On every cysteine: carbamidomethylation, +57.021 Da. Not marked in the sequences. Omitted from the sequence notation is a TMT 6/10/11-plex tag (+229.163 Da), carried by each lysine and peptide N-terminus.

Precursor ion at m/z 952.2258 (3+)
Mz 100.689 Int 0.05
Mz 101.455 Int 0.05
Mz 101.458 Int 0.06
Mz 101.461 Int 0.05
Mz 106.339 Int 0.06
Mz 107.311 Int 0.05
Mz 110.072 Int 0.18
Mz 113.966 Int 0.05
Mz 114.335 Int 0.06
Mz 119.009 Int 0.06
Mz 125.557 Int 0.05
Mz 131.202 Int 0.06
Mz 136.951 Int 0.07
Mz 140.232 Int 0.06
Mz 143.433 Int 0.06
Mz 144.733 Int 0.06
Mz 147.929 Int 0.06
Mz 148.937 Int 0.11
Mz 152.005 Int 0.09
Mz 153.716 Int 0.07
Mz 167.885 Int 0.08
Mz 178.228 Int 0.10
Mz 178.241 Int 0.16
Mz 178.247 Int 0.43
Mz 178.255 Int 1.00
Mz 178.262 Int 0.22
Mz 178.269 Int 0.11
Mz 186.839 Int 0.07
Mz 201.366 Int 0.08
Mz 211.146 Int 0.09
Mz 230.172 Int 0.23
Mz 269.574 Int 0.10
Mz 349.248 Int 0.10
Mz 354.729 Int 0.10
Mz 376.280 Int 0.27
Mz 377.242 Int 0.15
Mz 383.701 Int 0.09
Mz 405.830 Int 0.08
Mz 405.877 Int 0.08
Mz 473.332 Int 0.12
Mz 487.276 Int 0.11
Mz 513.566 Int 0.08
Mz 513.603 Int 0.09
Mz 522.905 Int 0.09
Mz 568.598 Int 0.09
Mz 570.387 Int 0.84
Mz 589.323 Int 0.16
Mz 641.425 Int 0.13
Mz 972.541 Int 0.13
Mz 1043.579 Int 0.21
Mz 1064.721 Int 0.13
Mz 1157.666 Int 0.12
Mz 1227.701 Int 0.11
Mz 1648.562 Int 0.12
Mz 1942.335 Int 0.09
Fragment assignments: y1 (376.280), y2 (473.332), y3 (570.387), y4 (641.425), b1 (377.242), b3 (589.323), b8 (972.541), b9 (1043.579), b11 (1227.701), a1 (349.248), imm. H (110.072), intact tag (230.172)
Proposed peptide: FPDALAGAALAAQNNHPIVLAPPK 0.90
Modified residues: only the fixed ones; Molecular formula: C126[13C]8H214N32[15N]2O34; Monoisotopic mass: 2853.6271 Da; Precursor mass error: +10.0 ppm; Matched intensity: 35%; Bond coverage: 9 of 23; Protein's organism: Desulfitobacterium hafniense; Measured neutral mass: 2853.656 Da

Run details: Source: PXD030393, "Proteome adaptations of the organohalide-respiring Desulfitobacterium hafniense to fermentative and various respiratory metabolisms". The sample was taken from Desulfitobacterium hafniense DCB-2. Conditions of this sample: strain: DCB-2; material: cells; extract: OFF-Gel peptide fraction; fraction: 09. Proteins were subjected to digestion with trypsin. Instrument: Orbitrap Fusion Lumos, HCD.